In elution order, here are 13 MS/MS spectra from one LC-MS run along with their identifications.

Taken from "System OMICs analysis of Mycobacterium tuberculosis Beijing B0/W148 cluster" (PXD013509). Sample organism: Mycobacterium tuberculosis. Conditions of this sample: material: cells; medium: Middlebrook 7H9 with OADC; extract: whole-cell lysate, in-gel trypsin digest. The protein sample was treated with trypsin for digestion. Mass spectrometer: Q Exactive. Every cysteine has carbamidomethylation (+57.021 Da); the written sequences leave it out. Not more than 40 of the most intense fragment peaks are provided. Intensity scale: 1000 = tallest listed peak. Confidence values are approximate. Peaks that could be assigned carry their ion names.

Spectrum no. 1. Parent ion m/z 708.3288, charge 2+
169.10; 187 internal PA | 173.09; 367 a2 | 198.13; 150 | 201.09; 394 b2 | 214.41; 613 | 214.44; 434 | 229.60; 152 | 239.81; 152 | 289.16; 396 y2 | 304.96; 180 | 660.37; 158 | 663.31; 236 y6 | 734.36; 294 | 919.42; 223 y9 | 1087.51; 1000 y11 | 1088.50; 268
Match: AEQPAGQAGTTDNR, 0.90
Formula: C55H90N20O24
Protein: Small ribosomal subunit protein uS5 (rpsE, P9WH33)
Protein positions: 2-15

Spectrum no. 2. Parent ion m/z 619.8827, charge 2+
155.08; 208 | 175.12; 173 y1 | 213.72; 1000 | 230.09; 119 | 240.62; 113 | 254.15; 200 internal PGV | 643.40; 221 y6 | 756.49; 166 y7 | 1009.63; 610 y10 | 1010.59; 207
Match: TKPGVIIVNAAR, 0.90
Formula: C55H99N17O15
Protein: D-3-phosphoglycerate dehydrogenase (serA, P9WNX3)
Protein positions: 221-232

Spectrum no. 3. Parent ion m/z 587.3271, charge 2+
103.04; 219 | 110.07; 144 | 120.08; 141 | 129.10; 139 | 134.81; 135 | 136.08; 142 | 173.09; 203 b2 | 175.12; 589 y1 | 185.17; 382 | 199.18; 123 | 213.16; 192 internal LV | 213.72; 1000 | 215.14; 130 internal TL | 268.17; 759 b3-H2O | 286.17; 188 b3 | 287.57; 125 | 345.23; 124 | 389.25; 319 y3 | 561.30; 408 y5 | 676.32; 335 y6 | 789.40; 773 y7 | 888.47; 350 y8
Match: ATLVLDGDTLR, 0.99
Formula: C50H88N14O18

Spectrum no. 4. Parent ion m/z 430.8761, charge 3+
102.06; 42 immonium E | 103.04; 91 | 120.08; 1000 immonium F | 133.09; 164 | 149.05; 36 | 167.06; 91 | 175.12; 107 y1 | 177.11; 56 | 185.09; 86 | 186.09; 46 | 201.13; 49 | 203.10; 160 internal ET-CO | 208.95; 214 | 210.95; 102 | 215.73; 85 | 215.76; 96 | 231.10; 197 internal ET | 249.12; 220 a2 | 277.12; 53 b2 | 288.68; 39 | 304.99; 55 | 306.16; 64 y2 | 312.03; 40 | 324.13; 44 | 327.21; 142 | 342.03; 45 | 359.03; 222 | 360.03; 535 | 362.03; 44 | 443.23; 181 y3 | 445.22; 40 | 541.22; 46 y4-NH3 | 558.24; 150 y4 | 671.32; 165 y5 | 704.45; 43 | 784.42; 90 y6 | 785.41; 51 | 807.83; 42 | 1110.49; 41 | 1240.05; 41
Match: FETELLDHMR, 0.99
Formula: C56H87N15O18S
Protein: ATP synthase subunit alpha (atpA, P9WPU7)
Protein positions: 467-476

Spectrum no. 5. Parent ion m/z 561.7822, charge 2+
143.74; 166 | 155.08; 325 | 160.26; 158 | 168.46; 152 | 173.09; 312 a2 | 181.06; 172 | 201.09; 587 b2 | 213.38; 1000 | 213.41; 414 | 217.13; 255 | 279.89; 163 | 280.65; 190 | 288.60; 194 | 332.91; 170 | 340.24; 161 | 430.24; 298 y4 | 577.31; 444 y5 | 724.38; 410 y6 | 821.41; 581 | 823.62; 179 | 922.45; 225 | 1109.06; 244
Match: AETPFFTGPR, 0.90
Formula: C52H75N13O15
Protein: Coproheme decarboxylase (chdC, P9WL45)
Protein positions: 211-220

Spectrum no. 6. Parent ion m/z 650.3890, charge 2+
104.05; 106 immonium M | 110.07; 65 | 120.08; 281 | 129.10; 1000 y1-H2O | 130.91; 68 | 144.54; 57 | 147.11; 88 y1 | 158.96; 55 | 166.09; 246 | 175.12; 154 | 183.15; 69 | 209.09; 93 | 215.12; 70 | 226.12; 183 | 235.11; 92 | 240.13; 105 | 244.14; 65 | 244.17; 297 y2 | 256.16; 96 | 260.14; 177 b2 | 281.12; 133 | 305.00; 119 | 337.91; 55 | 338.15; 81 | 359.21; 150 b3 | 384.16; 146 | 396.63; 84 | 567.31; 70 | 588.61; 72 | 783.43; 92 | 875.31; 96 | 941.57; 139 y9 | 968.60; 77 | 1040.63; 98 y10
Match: MKVSALLEALPK, 0.90
Formula: C59H106N14O16S
Protein: Integration host factor (mihF, P71658)
Protein positions: 55-66

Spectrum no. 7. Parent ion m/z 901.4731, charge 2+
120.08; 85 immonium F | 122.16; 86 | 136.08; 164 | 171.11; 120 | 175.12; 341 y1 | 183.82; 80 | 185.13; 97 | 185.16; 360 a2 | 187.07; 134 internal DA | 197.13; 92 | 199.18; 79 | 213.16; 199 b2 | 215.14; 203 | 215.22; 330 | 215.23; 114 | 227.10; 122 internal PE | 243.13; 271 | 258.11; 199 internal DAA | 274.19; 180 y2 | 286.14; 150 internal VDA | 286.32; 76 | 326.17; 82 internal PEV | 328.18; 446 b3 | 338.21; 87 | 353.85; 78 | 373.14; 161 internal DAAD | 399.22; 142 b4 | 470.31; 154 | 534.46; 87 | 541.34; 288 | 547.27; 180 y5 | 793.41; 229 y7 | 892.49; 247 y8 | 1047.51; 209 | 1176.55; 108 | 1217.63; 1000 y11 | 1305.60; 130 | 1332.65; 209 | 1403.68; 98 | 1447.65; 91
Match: LVDAADPEVVFVSGEVR, 0.99
Formula: C80H128N20O27
Protein: Uncharacterized protein Rv2629 (Rv2629, P9WL63)
Protein positions: 187-203
Likely interfering peptide: ELLAAQEFDEDAPVVR, 2+, precursor 901.45. Ions: 243.13 b2, 470.31 y4, 541.34 y5, 1047.51 y9, 1176.55 y10

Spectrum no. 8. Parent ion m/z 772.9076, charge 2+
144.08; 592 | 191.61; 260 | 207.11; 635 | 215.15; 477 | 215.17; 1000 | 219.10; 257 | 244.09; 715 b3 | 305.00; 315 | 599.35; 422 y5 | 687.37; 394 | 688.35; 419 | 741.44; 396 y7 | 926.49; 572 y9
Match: DAGYLVNAAAPDVIR, 0.90
Formula: C68H109N19O22
Protein: Acetylornithine aminotransferase (argD, P9WPZ7)
Protein positions: 356-370

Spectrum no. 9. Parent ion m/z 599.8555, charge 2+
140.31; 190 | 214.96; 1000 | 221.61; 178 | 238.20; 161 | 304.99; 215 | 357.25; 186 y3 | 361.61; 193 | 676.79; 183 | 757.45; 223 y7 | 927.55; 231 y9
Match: GTLGLTVAEPIK, 0.90
Formula: C54H95N13O17
Protein: Large ribosomal subunit protein uL6 (rplF, P9WH81)
Protein positions: 31-42

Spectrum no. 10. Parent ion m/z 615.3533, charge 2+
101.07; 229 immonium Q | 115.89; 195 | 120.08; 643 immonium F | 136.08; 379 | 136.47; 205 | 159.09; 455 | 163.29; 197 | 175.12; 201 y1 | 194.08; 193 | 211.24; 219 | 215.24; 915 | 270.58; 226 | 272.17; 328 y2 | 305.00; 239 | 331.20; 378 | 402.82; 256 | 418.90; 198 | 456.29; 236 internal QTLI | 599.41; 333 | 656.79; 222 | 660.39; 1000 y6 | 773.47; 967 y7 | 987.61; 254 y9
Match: GGQTLIGFLAPR, 0.99
Formula: C56H92N16O15
Protein: NAD(P) transhydrogenase subunit alpha part 1 (pntAa, A0A045IRA9)
Protein positions: 90-101

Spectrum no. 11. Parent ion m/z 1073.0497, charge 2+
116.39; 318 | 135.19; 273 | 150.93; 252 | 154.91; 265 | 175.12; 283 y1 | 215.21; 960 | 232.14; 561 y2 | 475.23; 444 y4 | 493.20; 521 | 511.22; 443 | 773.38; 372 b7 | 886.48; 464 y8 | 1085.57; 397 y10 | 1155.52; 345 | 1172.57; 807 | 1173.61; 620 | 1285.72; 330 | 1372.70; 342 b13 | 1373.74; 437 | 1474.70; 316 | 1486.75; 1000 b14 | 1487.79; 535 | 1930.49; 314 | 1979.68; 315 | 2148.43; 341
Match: QTNTTLNSLSQALNALNEGR, 0.90
Formula: C87H149N29O34
Protein: MCE-family protein MCE1D (mce1D, A0A5R1ZG74)
Protein positions: 187-206

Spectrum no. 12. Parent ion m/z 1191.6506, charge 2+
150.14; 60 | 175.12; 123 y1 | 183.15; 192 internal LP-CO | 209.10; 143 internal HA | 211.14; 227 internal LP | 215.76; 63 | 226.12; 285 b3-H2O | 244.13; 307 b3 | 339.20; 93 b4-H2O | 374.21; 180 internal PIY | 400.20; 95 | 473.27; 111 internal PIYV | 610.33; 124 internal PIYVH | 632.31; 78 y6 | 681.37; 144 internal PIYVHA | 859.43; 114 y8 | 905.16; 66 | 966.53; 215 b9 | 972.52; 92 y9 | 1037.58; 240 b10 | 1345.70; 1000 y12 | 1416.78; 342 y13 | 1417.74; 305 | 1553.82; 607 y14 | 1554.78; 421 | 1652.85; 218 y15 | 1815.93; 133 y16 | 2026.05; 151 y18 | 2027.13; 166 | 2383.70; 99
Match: AATLPIYVHAPYLINLASANNR, 0.90
Formula: C109H172N30O30
Protein: Probable endonuclease 4 (end, P9WQ13)
Protein positions: 48-69

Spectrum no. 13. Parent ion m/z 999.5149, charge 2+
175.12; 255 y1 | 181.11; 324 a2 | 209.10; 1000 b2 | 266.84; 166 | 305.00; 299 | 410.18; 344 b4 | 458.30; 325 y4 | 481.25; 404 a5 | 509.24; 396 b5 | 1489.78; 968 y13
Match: HASNVPQCALYLADVIAR, 0.90
Formula: C87H140N26O26S
Protein: Succinate-semialdehyde dehydrogenase [NADP(+)] 1 (gabD1, P9WNX9)
Protein positions: 158-175